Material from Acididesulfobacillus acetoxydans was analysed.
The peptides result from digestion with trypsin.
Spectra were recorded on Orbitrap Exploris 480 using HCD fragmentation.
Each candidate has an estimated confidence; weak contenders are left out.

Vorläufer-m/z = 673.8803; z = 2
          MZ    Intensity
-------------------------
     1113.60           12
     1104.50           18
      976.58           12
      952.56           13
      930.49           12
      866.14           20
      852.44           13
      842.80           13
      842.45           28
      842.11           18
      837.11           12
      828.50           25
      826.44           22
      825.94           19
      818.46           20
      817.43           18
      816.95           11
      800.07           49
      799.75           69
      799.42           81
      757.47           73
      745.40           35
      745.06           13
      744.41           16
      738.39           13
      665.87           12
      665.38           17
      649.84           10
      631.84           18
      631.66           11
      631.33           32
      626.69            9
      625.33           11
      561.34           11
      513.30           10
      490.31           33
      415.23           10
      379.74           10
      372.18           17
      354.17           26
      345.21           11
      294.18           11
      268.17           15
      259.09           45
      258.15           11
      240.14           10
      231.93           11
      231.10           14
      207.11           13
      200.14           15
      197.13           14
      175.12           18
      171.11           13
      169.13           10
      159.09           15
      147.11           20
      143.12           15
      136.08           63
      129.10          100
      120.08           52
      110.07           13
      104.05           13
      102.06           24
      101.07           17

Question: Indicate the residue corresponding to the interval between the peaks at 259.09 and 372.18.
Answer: Gap: 113.09 | Match: leucine or isoleucine (L/I) | Residue mass: 113.08

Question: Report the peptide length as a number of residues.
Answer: It contains 12 residues.

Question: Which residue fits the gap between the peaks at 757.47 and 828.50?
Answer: The match is alanine (A): gap 71.03, residue mass 71.04.

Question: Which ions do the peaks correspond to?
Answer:
| m/z | ion |
|---|---|
| 147.11 | y1 +K |
| 294.18 | y2 +F |
| 490.31 | y4 +PV |
| 561.34 | y5 +A |
| 757.47 | y7 +PV |
| 828.50 | y8 +A |
| 259.09 | b2 +EE |
| 372.18 | b3 +L |
| 129.10 | y1-H2O |
| 354.17 | b3-H2O |
| 102.06 | a1 |
| 231.10 | a2 |
| 665.38 | precursor-NH3(2+) |
| 120.08 | immonium F |

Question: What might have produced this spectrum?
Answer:
1. EELFAPVAPVFK (confidence 0.90)

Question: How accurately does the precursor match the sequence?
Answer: We calculate m/z 673.8714, so the error is +13.3 ppm.